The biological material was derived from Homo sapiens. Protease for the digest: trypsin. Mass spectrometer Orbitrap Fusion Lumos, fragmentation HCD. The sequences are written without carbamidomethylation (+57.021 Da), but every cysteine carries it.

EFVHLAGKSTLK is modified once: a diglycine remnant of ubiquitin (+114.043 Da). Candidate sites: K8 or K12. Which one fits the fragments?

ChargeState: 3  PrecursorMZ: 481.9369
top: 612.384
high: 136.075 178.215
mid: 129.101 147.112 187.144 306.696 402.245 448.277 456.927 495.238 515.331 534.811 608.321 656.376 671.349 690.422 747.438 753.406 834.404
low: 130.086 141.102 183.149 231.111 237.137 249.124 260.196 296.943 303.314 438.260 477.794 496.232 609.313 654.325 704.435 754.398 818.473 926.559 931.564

Placement on K8 fits y1 at 147.112, y2 at 260.196 and y4 at 448.277; placement on K12 does not. It is on K8, making the peptide EFVHLAGK[GG]STLK.

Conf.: 0.99
Ion assignments:
ion	m/z
y1	147.112
y2	260.196
y4	448.277
y5	690.422
y6	747.438
y7	818.473
y8	931.564
y9 2+	534.811
b7	754.398
y1-H2O	129.101
y1-NH3	130.086
b4-H2O	495.238
b5-H2O	608.321
a2	249.124